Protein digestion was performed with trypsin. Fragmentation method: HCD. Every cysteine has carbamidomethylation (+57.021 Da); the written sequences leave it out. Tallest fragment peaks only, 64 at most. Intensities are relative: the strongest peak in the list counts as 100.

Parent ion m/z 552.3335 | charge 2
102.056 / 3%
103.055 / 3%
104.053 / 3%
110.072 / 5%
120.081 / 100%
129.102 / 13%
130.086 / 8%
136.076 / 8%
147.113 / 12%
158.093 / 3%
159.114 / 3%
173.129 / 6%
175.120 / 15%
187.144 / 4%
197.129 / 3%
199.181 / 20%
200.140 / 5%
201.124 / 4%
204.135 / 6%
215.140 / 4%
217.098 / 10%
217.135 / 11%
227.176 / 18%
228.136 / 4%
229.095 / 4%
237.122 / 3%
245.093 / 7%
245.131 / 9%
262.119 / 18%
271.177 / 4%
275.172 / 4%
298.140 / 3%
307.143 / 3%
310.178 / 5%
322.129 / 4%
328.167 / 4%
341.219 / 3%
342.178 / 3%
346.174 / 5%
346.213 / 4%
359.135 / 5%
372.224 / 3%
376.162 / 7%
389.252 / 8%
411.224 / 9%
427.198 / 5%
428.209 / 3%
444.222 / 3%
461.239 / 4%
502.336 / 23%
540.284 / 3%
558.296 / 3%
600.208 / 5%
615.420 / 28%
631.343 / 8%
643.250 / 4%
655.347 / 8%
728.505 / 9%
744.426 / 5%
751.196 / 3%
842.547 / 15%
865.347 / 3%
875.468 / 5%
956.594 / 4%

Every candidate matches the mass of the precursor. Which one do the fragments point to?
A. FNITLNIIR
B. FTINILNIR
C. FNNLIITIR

Choice C (FNNLIITIR).

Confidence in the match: 99%
Peaks accounted for: y1 (175.120), y3 (389.252), y4 (502.336), y5 (615.420), y6 (728.505), y7 (842.547), y8 (956.594), b2 (262.119), b3 (376.162), y1-NH3 (158.093), y2-NH3 (271.177), y3-NH3 (372.224), b2-NH3 (245.093), b3-NH3 (359.135), internal-IT-CO (187.144), internal-IT-H2O (197.129), internal-LI-CO (199.181), internal-NL-CO (200.140), internal-IT (215.140), internal-LI (227.176), internal-NL (228.136), internal-NN (229.095), internal-NLI (341.219), internal-NNL (342.178), immonium F (120.081)